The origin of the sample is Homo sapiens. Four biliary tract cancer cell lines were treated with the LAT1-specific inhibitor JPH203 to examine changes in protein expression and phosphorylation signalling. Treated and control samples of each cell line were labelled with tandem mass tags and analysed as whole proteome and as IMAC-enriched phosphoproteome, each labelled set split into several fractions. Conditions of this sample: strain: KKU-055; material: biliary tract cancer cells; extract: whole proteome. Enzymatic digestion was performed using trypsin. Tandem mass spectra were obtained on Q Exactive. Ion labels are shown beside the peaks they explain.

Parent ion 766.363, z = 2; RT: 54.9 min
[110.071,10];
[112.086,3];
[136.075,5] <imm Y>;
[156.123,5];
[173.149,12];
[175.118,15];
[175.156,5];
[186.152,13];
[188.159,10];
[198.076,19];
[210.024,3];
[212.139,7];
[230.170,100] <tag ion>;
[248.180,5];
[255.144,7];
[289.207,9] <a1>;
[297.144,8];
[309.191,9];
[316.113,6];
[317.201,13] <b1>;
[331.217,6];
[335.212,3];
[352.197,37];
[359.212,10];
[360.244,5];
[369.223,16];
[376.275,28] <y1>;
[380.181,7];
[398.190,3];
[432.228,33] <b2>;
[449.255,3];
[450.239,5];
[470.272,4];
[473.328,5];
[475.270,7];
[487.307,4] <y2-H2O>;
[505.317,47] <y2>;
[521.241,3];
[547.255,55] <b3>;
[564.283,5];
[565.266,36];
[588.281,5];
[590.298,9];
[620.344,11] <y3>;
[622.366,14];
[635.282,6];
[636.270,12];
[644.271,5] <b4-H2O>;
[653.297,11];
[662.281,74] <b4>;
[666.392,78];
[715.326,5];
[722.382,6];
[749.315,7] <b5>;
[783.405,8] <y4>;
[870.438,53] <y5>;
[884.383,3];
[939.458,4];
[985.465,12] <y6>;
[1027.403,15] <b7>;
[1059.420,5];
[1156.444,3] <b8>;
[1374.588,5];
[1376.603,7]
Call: [TMT6plex]-SDDN[Deamidated]SYDEK[TMT6plex] 99%
PTMs: a TMT 6/10/11-plex tag on the N-terminus, deamidation on N4 and a TMT 6/10/11-plex tag on K9
Intensity explained: 51%
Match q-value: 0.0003
Source protein: Serine--tRNA ligase, cytoplasmic (SARS1, P49591)
Position in protein: 258-266
Organism: Homo sapiens
Precursor neutral mass: 1530.711 Da
Order not shown by the fragments: none